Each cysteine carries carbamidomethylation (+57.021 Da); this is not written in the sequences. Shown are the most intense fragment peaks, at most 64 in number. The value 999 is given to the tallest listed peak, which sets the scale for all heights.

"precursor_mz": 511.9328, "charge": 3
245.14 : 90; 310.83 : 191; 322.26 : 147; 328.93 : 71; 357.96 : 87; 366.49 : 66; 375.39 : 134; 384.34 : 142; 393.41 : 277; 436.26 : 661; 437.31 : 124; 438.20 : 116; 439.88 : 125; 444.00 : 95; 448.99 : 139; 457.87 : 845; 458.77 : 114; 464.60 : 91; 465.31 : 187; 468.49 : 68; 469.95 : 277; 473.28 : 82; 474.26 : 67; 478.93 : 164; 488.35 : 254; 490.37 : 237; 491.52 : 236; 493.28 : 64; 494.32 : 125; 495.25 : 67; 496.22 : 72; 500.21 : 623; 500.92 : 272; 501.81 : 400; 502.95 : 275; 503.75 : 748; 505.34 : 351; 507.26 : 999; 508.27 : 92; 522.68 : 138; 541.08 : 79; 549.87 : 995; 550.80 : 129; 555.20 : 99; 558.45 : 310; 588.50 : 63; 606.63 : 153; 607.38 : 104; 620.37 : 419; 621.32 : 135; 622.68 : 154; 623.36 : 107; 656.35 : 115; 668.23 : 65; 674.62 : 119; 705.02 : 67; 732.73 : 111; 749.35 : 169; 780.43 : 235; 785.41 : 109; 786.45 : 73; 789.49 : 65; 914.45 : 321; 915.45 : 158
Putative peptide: VRAPMTEEIANFR 99%
Precursor error: -0.2 ppm
Explained intensity: 47%
Protein: NAD(P) transhydrogenase, mitochondrial (CGI_10012611, K1QU53)
Measured neutral mass: 1532.777 Da
Assigned peaks: 322.26 is y2 | 436.26 is y3 | 507.26 is y4 | 620.37 is y5 | 310.83 is y5++ | 749.35 is y6 | 375.39 is y6++ | 439.88 is y7++ | 490.37 is y8++ | 656.35 is b6 | 328.93 is b6++ | 785.41 is b7 | 393.41 is b7++ | 914.45 is b8 | 457.87 is b8++ | 549.87 is b10++ | 384.34 is b7-H2O++ | 437.31 is y3 isotope | 508.27 is y4 isotope | 621.32 is y5 isotope | 915.45 is b8 isotope

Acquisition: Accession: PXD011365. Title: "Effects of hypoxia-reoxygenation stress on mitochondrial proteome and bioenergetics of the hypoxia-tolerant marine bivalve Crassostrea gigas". Origin (species): Magallana gigas. The sample: material: gill mitochondria; extract: phosphoprotein-enriched mitochondrial proteins. The peptides result from digestion with trypsin. Fragment tolerance: 0.5 m/z.